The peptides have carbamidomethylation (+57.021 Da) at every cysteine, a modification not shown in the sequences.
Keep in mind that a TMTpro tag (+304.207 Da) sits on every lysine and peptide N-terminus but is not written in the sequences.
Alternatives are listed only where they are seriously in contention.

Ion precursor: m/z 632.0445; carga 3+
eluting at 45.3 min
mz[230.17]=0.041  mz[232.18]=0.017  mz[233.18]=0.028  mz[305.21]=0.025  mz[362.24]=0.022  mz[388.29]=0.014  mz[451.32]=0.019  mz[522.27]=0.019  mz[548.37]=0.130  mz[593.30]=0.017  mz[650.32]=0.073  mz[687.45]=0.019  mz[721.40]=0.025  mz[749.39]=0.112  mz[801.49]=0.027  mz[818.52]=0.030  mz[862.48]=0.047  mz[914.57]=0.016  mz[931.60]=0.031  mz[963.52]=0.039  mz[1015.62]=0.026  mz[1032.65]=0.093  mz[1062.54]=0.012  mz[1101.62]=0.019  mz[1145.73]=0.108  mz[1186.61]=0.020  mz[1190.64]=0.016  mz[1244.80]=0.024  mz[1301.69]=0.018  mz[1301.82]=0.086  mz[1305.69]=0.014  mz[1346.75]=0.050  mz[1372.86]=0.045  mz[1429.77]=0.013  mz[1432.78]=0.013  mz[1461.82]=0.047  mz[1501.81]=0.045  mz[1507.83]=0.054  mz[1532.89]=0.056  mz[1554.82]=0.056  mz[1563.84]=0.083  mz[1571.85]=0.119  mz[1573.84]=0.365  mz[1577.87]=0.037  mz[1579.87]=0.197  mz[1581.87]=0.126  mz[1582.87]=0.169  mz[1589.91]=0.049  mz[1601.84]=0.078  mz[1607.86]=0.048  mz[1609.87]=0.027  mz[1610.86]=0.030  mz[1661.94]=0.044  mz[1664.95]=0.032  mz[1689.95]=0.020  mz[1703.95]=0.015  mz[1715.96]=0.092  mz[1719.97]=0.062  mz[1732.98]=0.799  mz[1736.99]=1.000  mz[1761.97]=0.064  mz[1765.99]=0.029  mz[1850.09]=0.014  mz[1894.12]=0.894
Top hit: GCAGVITLNRPK (confidence 0.99)
PTMs: only the fixed ones
Precursor error: +0.1 ppm
Explained intensity: 34%
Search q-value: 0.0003
Stretches of unproven order: N9-R10
What each peak is:
precursor	1894.12
y2	548.37
b5	749.39
y7	1145.73
y6	1032.65
y9	1301.82
b4	650.32
y11	1532.89
b10	1346.75
b6	862.48
y10	1372.86
b7	963.52
y5	931.60
y4	818.52
y4-NH3	801.49
y6-NH3	1015.62
tag ion	305.21
a5	721.40
y8	1244.80
b1	362.24
b2	522.27
y3-NH3	687.45
y1	451.32
b3	593.30
y5-NH3	914.57

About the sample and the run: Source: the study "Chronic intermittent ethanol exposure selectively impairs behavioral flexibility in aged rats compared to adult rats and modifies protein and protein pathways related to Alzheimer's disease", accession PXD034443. The material is from Rattus norvegicus. Sample conditions: material: hippocampus; time: aged (70 weeks old at start); tmt mix: ethanol gavage and water gavage rats; fraction: 15. For digestion, trypsin was used. Data acquired on Q Exactive HF.